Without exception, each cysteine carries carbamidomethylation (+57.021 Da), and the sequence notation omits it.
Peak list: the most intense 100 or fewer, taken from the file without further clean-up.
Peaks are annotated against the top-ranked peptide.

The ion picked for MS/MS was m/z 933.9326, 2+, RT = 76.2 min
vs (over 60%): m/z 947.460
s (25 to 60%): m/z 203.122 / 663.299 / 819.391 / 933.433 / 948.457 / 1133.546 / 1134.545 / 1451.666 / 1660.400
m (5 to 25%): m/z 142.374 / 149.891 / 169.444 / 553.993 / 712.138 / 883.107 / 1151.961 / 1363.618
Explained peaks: a2+ = 203.122; y8+ = 663.299; y10+ = 819.391; y12+ = 947.460; y12+ 13C = 948.457; y14+ = 1133.546; y14+ 13C = 1134.545; y16+ = 1363.618
Matches:
1. MVGESTESVGAGVGGGSSGNK, fairly confident, 90%
Mods: none | Mass error: +4.4 ppm | Bonds covered: 5 of 20 | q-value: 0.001 | From protein: Clp R domain-containing protein (LOC112279976, A0A2K1KV10) | Location: 239-259 | Organism: Physcomitrium patens | Precursor neutral mass: 1865.851 Da | Residues whose order the peaks leave open: M1-S5, T6-E7, S8-V9, G10-A11, G12-V13, G14-K21

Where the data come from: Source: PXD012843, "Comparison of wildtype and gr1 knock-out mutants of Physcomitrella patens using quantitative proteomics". The specimen is from Physcomitrium patens. The sample: material: protonema; treatment: low light; mixed genotypes: wild type background (plastid roGFP2 sensor line) and gr1 knockout. Cleavage enzyme: trypsin. Acquisition details: instrument Q Exactive, fragmentation HCD.